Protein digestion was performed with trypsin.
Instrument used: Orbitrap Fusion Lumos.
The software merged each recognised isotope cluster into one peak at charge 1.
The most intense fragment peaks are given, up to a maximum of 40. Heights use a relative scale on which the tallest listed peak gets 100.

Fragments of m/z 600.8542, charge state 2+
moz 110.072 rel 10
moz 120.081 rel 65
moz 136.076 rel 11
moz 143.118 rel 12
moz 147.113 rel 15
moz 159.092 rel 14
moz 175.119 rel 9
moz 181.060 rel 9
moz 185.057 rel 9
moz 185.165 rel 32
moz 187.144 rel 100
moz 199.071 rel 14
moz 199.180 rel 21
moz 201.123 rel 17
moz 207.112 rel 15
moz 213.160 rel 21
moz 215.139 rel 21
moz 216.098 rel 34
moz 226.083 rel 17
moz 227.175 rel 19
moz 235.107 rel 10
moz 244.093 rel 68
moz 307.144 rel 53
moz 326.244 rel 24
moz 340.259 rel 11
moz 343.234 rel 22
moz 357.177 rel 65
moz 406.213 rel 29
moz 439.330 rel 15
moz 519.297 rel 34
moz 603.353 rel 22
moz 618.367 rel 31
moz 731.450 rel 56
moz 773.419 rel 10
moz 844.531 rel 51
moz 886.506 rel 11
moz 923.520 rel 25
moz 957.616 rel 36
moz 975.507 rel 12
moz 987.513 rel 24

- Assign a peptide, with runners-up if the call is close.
  NELLLVLVC(cam)K, very high

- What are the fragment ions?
  147.11  y1 +K
307.14  y2 +C(cam)
406.21  y3 +V
519.30  y4 +L
618.37  y5 +V
731.45  y6 +L
844.53  y7 +L
957.62  y8 +L
244.09  b2 +NE
357.18  b3 +L
226.08  b2-H2O
216.10  a2
185.17  LV-CO internal
199.18  LL-CO internal
213.16  LV internal
227.18  LL internal
326.24  LLV internal
340.26  LLL internal
439.33  LLLV internal

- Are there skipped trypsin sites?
  None present.

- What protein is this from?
  Ribonuclease P protein subunit p38 (Rpp38, Q80UU2), residues 122 to 131.

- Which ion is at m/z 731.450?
  m/z: 731.450 | Ion: y6 | Description: the last 6 residues (LVLVCK), charge 1+